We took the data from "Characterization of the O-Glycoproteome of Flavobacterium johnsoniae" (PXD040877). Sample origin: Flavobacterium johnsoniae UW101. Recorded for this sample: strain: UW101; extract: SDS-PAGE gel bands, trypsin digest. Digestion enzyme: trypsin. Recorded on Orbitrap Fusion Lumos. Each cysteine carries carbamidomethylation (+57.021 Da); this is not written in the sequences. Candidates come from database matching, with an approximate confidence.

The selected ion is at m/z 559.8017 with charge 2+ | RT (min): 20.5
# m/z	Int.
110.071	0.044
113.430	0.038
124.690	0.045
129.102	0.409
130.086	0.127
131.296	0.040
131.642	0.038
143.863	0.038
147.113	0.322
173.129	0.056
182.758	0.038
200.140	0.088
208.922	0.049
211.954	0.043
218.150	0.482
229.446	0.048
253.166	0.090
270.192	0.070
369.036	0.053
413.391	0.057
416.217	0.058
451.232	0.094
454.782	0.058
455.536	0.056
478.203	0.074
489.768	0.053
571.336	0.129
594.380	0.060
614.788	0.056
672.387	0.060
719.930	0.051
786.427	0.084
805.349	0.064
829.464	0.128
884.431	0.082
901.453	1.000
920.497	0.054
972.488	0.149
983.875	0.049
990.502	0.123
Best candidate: IRW(ox)VTNDAK, 75%
Measured neutral mass: 1117.589 Da
Explained peaks: 129.102 -> y1-H2O | 130.086 -> y1-NH3 | 147.113 -> y1 | 200.140 -> y2-H2O | 218.150 -> y2 | 253.166 -> b2-NH3 | 270.192 -> b2 | 451.232 -> b7++ | 571.336 -> b4 | 672.387 -> b5 | 786.427 -> b6 | 884.431 -> b7-NH3 | 901.453 -> b7 | 972.488 -> b8